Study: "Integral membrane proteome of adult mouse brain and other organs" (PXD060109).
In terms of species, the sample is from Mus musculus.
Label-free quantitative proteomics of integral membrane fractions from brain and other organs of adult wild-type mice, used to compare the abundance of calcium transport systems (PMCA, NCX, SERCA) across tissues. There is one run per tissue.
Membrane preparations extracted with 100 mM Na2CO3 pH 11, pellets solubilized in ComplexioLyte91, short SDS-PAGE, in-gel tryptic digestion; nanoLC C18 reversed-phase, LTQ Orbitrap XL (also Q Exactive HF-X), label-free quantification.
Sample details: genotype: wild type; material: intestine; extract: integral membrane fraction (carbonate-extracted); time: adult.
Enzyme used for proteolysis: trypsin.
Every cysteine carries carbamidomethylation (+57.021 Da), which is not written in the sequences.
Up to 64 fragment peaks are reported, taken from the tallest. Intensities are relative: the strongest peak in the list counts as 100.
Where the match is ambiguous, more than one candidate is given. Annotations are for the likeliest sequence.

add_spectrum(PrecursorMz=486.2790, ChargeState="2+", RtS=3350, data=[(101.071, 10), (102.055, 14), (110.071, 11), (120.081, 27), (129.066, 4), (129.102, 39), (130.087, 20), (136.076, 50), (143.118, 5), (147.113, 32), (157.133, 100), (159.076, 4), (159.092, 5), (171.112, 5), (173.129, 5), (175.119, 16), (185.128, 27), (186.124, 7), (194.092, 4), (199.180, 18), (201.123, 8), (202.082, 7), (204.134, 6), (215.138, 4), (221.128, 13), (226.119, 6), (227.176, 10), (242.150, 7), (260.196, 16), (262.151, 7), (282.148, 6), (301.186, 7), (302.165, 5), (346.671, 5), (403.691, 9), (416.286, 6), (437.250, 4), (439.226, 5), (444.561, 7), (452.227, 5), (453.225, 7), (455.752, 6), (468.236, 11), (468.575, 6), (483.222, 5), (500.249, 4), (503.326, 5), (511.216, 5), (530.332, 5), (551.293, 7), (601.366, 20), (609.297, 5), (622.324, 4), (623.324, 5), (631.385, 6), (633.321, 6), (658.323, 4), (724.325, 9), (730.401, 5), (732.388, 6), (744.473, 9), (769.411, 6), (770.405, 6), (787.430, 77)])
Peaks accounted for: 147.113 [y1 +K], 260.196 [y2 +L], 416.286 [y4 +GV], 530.332 [y5 +N], 601.366 [y6 +A], 301.186 [y6++], 787.430 [y8 +GE], 185.128 [b2 +AL], 242.150 [b3 +G], 129.102 [y1-H2O], 130.087 [y1-NH3], 770.405 [y8-NH3], 157.133 [a2], 143.118 [int(LG-CO)], 171.112 [int(LG)], 102.055 [immonium E]
ID: ALGEANGVLK
Probability correct: 99%
Other possibilities: none in contention
Formula: C42H74N12O14
Precursor error: -1.3 ppm
Explained intensity: 50%
Bond coverage: 7 of 9
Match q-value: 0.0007
Source protein: Transmembrane protein 214 (Tmem214, Q8BM55)
Neutral mass: 970.543 Da